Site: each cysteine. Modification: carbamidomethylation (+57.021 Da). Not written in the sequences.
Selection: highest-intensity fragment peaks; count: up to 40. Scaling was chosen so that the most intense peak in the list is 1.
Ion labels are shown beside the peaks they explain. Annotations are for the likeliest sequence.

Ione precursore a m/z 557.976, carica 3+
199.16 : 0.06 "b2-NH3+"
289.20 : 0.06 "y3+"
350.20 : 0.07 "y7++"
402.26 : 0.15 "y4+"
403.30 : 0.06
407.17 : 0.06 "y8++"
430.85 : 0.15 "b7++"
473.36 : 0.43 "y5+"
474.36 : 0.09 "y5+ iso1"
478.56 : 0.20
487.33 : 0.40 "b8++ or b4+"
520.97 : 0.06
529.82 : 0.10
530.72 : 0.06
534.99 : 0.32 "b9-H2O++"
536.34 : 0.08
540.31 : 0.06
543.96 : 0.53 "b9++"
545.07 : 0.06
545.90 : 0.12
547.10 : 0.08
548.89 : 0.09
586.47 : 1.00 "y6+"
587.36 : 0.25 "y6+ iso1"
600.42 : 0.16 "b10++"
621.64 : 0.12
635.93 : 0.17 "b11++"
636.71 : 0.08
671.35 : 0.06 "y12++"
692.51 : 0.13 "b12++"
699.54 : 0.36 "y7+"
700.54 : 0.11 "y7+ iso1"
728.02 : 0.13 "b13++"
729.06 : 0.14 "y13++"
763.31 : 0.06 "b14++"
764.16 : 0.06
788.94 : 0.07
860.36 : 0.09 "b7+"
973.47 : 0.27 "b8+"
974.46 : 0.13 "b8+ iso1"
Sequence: NTDREDELIIALAAK, probability 99%
Modifications: none | Formula: C71H122N20O26 | Share of listed intensity explained: 81% | Backbone bonds with an ion: 10 of 14 | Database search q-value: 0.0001 | Measured neutral mass: 1670.906 Da

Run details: Recorded for this sample: organism: Azotobacter chroococcum; strain: NCIMB 8003; material: cells. Protease: trypsin. The peptide ions were fragmented by CID; the mass spectrometer was Orbitrap Fusion. MS2 resolution: low (0.5 m/z tolerance).